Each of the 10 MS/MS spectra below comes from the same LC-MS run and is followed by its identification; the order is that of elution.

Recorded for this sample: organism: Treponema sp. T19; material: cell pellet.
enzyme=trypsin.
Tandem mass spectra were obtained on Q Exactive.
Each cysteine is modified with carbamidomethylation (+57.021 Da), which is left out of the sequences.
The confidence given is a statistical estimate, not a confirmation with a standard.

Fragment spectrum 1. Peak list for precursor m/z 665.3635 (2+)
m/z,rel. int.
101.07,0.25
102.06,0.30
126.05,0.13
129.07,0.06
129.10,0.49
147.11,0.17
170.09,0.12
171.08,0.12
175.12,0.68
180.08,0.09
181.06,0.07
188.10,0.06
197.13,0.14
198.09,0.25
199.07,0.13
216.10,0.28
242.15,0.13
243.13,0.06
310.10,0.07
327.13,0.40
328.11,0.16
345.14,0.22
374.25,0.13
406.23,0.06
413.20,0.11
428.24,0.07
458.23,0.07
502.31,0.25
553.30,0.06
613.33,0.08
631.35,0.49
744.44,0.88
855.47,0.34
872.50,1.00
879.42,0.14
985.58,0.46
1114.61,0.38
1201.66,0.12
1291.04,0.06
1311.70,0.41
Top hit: QSEIQLEQAKR
How sure: high, 99%
Bonds covered: 9 of 10
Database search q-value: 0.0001
Explained peaks:
175.12 y1
374.25 y3
502.31 y4
631.35 y5
744.44 y6
872.50 y7
985.58 y8
1201.66 y10
216.10 b2
345.14 b3
458.23 b4
855.47 y7-NH3
428.24 y7-NH3^2
198.09 b2-H2O
199.07 b2-NH3
327.13 b3-H2O
328.11 b3-NH3
101.07 a1
188.10 a2
242.15 IQ internal
243.13 EI internal
102.06 E immonium

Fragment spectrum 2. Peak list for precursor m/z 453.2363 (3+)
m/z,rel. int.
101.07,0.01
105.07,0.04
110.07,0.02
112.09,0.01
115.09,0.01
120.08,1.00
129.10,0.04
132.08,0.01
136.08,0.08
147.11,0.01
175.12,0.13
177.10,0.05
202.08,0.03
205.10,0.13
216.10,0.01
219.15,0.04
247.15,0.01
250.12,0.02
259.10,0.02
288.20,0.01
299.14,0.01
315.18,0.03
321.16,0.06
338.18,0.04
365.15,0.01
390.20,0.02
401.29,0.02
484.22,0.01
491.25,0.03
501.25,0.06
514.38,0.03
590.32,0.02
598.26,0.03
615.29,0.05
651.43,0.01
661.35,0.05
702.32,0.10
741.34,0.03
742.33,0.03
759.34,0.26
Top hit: SQTM(+15.99)QDHLILR
How sure: fairly high, 90%
Bonds covered: 6 of 10
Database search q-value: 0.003
Explained peaks:
175.12 y1
288.20 y2
401.29 y3
514.38 y4
651.43 y5
216.10 b2
299.14 b3-H2O
101.07 Q immonium
110.07 H immonium
112.09 R-NH3 immonium
Looks chimeric with: FGSNYYR (2+, m/z 453.71): b2 205.10, y2 338.18, y3 501.25, y4 615.29, y5 702.32, y6 759.34

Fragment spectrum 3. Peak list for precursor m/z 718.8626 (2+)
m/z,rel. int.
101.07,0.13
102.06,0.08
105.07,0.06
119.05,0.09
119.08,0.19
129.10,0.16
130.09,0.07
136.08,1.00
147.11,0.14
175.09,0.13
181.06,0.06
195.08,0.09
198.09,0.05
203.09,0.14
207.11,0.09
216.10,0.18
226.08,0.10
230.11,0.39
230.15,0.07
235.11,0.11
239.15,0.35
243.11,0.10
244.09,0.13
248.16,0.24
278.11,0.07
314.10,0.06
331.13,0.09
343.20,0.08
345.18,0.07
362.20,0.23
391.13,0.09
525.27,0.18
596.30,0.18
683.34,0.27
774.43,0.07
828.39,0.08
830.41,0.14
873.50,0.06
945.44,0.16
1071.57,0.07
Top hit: MAVDM(+15.99)VNEGLITK
How sure: fairly high, 90%
Bonds covered: 5 of 12
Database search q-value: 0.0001
Explained peaks:
147.11 y1
248.16 y2
774.43 y7
873.50 y8
203.09 b2
129.10 y1-H2O
130.09 y1-NH3
230.15 y2-H2O
1071.57 y10-CH4SO
175.09 a2
102.06 E immonium

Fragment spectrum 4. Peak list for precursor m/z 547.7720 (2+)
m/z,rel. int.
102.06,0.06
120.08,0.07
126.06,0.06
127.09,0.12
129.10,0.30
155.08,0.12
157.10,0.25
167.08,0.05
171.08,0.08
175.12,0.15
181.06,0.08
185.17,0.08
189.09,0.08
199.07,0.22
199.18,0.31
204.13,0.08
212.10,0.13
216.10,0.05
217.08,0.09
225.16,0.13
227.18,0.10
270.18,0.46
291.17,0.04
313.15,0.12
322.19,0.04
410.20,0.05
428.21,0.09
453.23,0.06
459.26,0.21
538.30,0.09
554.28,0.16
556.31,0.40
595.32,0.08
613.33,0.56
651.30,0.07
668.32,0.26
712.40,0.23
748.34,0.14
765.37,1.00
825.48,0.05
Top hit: ESLPNTMFR
How sure: high, 99%
Bonds covered: 7 of 8
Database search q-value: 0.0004
Explained peaks:
175.12 y1
322.19 y2
453.23 y3
554.28 y4
668.32 y5
765.37 y6
217.08 b2
651.30 y5-NH3
748.34 y6-NH3
199.07 b2-H2O
102.06 a1
189.09 a2
313.15 PNT internal
120.08 F immonium
Looks chimeric with: GVLLVGPPGTGK (2+, m/z 547.83): b2 157.10, y2 204.13, b3 270.18, y5 459.26, y6 556.31, y7 613.33, y8 712.40, y9 825.48

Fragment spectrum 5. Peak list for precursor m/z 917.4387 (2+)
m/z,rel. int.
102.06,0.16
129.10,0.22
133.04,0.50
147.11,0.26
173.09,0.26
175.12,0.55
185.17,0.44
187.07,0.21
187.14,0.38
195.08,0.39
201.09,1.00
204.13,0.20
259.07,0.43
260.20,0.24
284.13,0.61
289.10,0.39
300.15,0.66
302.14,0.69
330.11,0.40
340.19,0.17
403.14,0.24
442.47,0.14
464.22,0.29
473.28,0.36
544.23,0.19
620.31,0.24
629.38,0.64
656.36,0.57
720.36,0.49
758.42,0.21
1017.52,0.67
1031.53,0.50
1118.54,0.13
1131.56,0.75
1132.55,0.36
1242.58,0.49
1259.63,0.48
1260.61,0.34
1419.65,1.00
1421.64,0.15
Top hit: AETLCQNVCEGVNAIR
How sure: high, 99%
Bonds covered: 9 of 15
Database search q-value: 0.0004
Explained peaks:
175.12 y1
473.28 y4
629.38 y6
758.42 y7
1017.52 y9
1131.56 y10
1419.65 y12
201.09 b2
302.14 b3
284.13 b3-H2O
173.09 a2
187.07 EG internal
289.10 CQ internal
403.14 CQN internal
102.06 E immonium
133.04 C(cam) immonium

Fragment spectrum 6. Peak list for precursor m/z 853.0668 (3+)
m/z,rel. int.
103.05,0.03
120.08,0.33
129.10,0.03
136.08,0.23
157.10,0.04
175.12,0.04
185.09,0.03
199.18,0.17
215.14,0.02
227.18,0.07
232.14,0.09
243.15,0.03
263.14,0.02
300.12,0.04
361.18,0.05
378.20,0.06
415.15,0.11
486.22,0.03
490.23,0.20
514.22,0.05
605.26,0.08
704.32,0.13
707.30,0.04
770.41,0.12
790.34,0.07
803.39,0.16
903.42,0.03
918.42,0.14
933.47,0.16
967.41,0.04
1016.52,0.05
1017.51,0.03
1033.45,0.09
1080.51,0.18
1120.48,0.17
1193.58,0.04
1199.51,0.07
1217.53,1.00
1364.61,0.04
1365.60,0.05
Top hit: LINKDDAYM(+15.99)IFPSDDVVDEEGR
How sure: high, 99%
Bonds covered: 16 of 21
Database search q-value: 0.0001
Explained peaks:
175.12 y1
232.14 y2
361.18 y3
490.23 y4
605.26 y5
704.32 y6
803.39 y7
918.42 y8
1033.45 y9
1120.48 y10
1217.53 y11
227.18 b2
770.41 b7
933.47 b8
1080.51 b9
1193.58 b10
1199.51 y11-H2O
199.18 a2
157.10 PS-CO internal
185.09 PS internal
243.15 NK internal
300.12 PSD internal
415.15 PSDD internal
514.22 PSDDV internal
120.08 F immonium
136.08 Y immonium

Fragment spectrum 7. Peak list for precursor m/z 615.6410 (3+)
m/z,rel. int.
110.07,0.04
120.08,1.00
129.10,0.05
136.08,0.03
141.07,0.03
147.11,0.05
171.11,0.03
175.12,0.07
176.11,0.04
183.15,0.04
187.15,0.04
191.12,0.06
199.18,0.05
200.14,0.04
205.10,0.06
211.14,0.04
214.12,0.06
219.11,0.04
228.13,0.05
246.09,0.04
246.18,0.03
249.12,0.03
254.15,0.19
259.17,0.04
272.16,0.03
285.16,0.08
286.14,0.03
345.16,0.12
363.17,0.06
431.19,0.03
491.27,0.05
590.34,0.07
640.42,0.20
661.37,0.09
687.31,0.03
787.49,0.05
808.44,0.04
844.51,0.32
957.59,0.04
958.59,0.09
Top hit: FTNLNNFDAFAVNMVK
How sure: high, 99%
Bonds covered: 8 of 15
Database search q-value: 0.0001
Explained peaks:
147.11 y1
246.18 y2
491.27 y4
590.34 y5
661.37 y6
808.44 y7
249.12 b2
363.17 b3
129.10 y1-H2O
345.16 b3-H2O
687.31 b6-NH3
171.11 AV internal
191.12 AF-CO internal
200.14 NL-CO internal
214.12 VN internal
219.11 AF internal
228.13 NL internal
246.09 NM internal
285.16 AVN internal
120.08 F immonium
Looks chimeric with: GTLIGFPIVGVR (2+, m/z 614.88): y1 175.12, b3 272.16, y6 640.42, y7 787.49, y8 844.51, y9 957.59

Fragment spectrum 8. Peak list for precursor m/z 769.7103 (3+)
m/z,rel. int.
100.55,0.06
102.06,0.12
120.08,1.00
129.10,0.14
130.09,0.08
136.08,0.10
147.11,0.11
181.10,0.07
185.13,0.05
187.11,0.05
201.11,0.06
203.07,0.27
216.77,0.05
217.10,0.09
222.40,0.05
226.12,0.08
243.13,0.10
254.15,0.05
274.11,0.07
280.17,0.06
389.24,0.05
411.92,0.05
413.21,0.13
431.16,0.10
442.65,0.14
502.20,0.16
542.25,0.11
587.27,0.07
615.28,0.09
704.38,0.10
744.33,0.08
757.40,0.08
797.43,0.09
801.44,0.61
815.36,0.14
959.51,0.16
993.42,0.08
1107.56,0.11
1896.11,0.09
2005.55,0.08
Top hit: SDAPM(+15.99)SDALEALFAAPTVDELK
How sure: fairly high, 90%
Bonds covered: 6 of 21
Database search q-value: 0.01
Explained peaks:
147.11 y1
389.24 y3
704.38 y6
801.44 y7
203.07 b2
274.11 b3
129.10 y1-H2O
130.09 y1-NH3
185.13 AL internal
243.13 LE internal
413.21 PTVD internal
431.16 DAPM(+15.99) internal
542.25 PTVDE internal
102.06 E immonium
120.08 F immonium

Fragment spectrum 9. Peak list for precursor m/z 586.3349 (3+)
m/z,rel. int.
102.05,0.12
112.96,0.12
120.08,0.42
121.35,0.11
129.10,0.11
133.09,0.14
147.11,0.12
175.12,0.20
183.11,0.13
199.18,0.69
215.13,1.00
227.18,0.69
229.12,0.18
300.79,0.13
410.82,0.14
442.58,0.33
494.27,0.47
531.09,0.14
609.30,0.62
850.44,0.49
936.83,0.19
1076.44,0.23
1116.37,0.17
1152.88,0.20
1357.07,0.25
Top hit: ILLLDEPLGALDAFTR
How sure: fairly high, 90%
Bonds covered: 5 of 15
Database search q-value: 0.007
Explained peaks:
175.12 y1
494.27 y4
609.30 y5
850.44 y8
227.18 b2
199.18 a2
229.12 LD internal
102.05 E immonium
120.08 F immonium

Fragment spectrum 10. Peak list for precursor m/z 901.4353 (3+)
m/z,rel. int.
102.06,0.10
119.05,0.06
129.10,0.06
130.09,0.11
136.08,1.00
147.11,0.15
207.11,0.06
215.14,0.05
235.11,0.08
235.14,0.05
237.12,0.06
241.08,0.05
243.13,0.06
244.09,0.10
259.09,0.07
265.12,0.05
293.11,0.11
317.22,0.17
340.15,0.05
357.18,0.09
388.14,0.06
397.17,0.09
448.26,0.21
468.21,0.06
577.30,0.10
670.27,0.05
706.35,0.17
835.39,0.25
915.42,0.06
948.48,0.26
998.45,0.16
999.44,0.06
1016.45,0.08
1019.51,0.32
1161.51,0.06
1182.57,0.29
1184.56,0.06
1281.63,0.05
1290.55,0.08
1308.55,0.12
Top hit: QDLGADSLDTYELVYAIEEEMGIK
How sure: high, 99%
Bonds covered: 15 of 23
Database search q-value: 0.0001
Explained peaks:
147.11 y1
317.22 y3
448.26 y4
577.30 y5
706.35 y6
835.39 y7
948.48 y8
1019.51 y9
1182.57 y10
1281.63 y11
244.09 b2
357.18 b3
915.42 b9
1016.45 b10
1308.55 b12
129.10 y1-H2O
130.09 y1-NH3
340.15 b3-NH3
397.17 b4-NH3
468.21 b5-NH3
670.27 b7-NH3
998.45 b10-H2O
999.44 b10-NH3
1161.51 b11-H2O
1290.55 b12-H2O
207.11 YA-CO internal
215.14 EL-CO internal
235.11 YA internal
237.12 TY-CO internal
241.08 EE-H2O internal
243.13 EL internal
259.09 EE internal
265.12 TY internal
293.11 YE internal
388.14 EEE internal
102.06 E immonium
136.08 Y immonium